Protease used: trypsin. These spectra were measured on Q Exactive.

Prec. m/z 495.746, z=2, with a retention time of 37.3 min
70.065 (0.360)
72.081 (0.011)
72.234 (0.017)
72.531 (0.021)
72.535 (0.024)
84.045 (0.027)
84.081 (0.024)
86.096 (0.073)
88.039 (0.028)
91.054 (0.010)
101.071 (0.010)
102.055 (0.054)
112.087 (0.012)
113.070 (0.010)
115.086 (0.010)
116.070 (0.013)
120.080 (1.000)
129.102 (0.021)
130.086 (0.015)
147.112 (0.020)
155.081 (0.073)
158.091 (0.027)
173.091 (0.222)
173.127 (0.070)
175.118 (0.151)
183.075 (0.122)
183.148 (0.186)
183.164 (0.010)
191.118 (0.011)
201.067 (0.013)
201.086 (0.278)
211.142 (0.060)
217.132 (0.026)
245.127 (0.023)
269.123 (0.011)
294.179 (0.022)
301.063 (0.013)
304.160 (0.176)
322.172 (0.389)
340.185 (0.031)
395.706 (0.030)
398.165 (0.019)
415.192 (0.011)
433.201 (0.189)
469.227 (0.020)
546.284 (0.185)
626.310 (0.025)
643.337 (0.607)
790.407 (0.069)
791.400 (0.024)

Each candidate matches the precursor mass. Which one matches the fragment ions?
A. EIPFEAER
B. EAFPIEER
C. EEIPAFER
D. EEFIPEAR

B.

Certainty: near certain, 99%
Marked peaks:
175.118  y1
304.160  y2
433.201  y3
546.284  y4
643.337  y5
322.172  y5^2
790.407  y6
395.706  y6^2
201.086  b2
158.091  y1-NH3
415.192  y3-H2O
626.310  y5-NH3
183.075  b2-H2O
102.055  a1
173.091  a2
183.148  int. PI-CO
211.142  int. PI
217.132  int. FP-CO
245.127  int. FP
340.185  int. PIE
469.227  int. PIEE
70.065  immonium P
84.045  immonium E-H2O
86.096  immonium L/I
112.087  immonium R-NH3
120.080  immonium F